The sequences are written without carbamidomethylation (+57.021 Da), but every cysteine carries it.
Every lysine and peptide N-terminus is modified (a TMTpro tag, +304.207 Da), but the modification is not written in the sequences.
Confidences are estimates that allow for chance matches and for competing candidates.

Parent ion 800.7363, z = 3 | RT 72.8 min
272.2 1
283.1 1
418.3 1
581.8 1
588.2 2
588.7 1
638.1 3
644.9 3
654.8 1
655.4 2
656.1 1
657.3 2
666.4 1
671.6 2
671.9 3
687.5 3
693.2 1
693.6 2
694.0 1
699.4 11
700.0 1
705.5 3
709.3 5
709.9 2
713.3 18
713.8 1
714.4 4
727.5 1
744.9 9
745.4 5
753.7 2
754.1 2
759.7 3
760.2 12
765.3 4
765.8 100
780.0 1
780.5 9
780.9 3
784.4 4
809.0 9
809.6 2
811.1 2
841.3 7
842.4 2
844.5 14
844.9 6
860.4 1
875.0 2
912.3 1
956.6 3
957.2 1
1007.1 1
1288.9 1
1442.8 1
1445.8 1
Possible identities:
1. SAQAVVDAELEAAGAPDNDPR (prob. 90%)
Mods: only the fixed ones
Precursor error: -0.8 ppm
Backbone bonds with an ion: 6 of 20
Protein: Putative acyl-CoA dehydrogenase (KY5_0787c, A0A291Q2U4)
Organism: Streptomyces formicae
Neutral mass: 2399.187 Da
Stretches of unproven order: S1-L10, P16-R21
Assigned peaks: 644.9 is b10^2+, 709.3 is b11^2+, 713.3 is y6, 744.9 is b12^2+, 780.5 is b13^2+, 784.4 is y7, 809.0 is b14^2+, 841.3 is y8, 842.4 is y8 isotope, 844.5 is b15^2+

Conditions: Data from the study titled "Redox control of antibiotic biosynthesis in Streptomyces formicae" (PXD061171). The sample was taken from Streptomyces formicae. Conditions of this sample: material: whole-cell biomass; medium: SFM agar; time: 5 days growth. The peptides result from digestion with trypsin. The measurements used Orbitrap Eclipse as the mass spectrometer and CID for fragmentation. MS2 resolution: low (0.5 m/z tolerance).